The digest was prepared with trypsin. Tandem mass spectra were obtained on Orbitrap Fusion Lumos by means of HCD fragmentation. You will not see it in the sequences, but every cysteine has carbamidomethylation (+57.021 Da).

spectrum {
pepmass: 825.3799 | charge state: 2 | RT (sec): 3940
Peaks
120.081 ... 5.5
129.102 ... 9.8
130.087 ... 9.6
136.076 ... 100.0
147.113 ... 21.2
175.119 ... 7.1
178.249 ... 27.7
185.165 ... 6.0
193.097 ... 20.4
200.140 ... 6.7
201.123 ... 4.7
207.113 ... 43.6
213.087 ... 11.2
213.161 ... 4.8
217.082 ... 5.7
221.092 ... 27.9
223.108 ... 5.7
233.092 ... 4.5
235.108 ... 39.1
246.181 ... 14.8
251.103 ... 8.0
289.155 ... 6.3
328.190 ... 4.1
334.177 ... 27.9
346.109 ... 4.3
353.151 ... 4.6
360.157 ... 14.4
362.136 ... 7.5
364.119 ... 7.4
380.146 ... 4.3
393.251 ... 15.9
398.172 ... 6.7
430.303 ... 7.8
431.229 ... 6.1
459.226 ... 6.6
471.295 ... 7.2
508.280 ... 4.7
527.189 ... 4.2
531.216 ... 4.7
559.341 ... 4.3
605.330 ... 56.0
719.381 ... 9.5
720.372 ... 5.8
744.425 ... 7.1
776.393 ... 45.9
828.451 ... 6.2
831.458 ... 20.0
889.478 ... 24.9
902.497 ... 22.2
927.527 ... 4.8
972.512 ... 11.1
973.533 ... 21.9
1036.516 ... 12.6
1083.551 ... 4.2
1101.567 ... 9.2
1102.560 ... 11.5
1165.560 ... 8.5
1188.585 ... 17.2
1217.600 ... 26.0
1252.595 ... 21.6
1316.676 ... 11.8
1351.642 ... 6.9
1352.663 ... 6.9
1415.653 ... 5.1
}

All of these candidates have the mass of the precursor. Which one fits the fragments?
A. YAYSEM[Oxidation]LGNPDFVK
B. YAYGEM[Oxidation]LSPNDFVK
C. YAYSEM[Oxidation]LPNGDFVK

A, i.e. YAYSEM[Oxidation]LGNPDFVK.

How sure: confident, 99%
Peak annotations:
- y1, 147.113
- y2, 246.181
- y3, 393.251
- y4, 508.280
- y5, 605.330
- y6, 719.381
- y7, 776.393
- y8, 889.478
- y9, 1036.516
- y10, 1165.560
- y11, 1252.595
- y12, 1415.653
- b2, 235.108
- b3, 398.172
- y1-18, 129.102
- y1-17, 130.087
- y9-64, 972.512
- y10-64, 1101.567
- y11-64, 1188.585
- a2, 207.113
- PD internal, 213.087
- SE internal, 217.082
- YS-28 internal, 223.108
- YS-18 internal, 233.092
- YS internal, 251.103
- SEM[Oxidation]-18 internal, 346.109
- PDF internal, 360.157
- YSE-18 internal, 362.136
- SEM[Oxidation] internal, 364.119
- YSE internal, 380.146
- PDFV internal, 459.226
- Imm-F, 120.081
- Imm-Y, 136.076
- y10-64 isotope, 1102.560
Probable co-eluting peptide: GYLVDEAASGQEALVK, 2+, precursor 825.42. Ions: b2 221.092, b3 334.177, y4 430.303, y7 744.425, y8 831.458, y9 902.497, y10 973.533, y12 1217.600, y13 1316.676